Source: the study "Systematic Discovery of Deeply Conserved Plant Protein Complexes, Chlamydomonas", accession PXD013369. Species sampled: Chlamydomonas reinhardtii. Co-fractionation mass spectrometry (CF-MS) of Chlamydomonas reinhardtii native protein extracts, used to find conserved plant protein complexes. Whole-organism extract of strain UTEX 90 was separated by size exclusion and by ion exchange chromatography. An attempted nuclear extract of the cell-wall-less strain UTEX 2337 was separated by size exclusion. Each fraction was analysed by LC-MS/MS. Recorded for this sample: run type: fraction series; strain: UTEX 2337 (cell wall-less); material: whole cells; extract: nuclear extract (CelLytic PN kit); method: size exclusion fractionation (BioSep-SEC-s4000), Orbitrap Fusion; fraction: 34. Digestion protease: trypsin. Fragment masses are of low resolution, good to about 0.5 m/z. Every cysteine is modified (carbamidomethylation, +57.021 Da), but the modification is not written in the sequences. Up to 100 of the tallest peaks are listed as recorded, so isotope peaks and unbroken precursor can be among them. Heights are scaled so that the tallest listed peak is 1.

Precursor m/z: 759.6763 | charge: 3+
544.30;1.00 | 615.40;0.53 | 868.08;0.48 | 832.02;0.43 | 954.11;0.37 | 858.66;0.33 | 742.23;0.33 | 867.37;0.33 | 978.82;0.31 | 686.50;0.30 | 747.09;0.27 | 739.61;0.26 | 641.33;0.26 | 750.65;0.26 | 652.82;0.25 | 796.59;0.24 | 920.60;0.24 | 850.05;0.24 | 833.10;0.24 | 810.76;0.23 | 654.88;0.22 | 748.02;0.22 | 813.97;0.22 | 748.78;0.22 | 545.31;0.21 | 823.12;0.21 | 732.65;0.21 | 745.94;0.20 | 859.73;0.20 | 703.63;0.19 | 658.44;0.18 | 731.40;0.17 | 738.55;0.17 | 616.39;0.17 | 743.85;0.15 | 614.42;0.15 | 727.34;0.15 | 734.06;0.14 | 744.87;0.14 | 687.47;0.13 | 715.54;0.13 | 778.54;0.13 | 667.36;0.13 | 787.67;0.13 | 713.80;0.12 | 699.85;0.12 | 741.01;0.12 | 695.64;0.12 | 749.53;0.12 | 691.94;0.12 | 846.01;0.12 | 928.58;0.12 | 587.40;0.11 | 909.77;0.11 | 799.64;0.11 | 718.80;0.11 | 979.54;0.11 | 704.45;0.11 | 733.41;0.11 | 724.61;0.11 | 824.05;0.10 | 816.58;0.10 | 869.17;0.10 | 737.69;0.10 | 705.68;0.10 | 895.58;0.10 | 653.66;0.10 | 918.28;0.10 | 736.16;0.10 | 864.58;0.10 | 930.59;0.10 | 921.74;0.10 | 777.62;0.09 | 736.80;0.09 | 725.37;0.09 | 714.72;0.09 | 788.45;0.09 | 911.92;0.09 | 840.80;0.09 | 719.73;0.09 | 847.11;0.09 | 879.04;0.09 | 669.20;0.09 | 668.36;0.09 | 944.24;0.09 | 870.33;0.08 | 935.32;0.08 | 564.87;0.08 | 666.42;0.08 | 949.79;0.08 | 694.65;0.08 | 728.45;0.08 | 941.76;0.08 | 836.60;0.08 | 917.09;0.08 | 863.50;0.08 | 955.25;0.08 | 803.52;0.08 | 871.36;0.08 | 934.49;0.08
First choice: AATSNAAAGTGACSSAGGGAAAPSANR (prob. 90%)
Chemical formula: C87H145N33O37S | Calculated mass: 2276.0200 Da | Bond coverage: 4 of 26 | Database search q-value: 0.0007 | Source protein: Uncharacterized protein (CHLRE_16g678400v5, A0A2K3CV86) | Species: Chlamydomonas reinhardtii | Measured neutral mass: 2276.007 Da | Order not fixed by the main ion series: A1-A16, G17-A20, P23-R27
Explained peaks: 544.30 y5+, 615.40 y6+, 686.50 y7+, 928.58 y11+, 832.02 b21++, 867.37 b22++, 858.66 b22-H2O++, 545.31 y5+ isotope, 616.39 y6+ isotope, 687.47 y7+ isotope